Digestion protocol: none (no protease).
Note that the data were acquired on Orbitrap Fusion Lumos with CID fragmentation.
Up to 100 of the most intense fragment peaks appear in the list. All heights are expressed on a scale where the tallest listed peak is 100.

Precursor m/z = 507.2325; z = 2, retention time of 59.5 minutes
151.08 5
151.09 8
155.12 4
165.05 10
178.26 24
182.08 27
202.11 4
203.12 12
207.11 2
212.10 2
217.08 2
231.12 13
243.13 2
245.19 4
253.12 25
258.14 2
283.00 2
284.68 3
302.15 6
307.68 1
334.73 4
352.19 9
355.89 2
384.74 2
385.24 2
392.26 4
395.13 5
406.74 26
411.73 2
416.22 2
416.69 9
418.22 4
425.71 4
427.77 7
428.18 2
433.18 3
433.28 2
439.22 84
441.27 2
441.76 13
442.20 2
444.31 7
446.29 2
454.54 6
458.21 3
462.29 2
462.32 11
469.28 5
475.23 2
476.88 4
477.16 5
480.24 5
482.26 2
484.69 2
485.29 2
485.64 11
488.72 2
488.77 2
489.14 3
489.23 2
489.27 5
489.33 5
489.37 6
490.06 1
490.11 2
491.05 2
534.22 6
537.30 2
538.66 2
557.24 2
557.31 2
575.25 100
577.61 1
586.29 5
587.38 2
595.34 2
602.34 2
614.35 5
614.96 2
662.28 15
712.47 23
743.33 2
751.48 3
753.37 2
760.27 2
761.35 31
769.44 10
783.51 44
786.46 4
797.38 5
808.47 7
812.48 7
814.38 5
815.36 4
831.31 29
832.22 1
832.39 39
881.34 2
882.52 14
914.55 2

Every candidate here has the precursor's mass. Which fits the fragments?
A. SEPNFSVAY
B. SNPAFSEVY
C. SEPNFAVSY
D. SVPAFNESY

A, sequence SEPNFSVAY. Matched b and y ions stand at 12 for A, 2 for B, 8 for C and 2 for D.

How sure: secure, 99%
Assignments: b(5) = 575.25 | y(4) = 439.22 | b(8) = 832.39 | b(7) = 761.35 | y(1) = 182.08 | y(2) = 253.12 | b(6) = 662.28 | y(3) = 352.19 | y(7) = 797.38 | b(8)-H2O = 814.38 | y(5) = 586.29 | b(8)-NH3 = 815.36 | b(7)-H2O = 743.33 | internal-SVA = 258.14 | b(2) = 217.08 | b(4) = 428.18 | b(5)-H2O = 557.24 | internal-PN = 212.10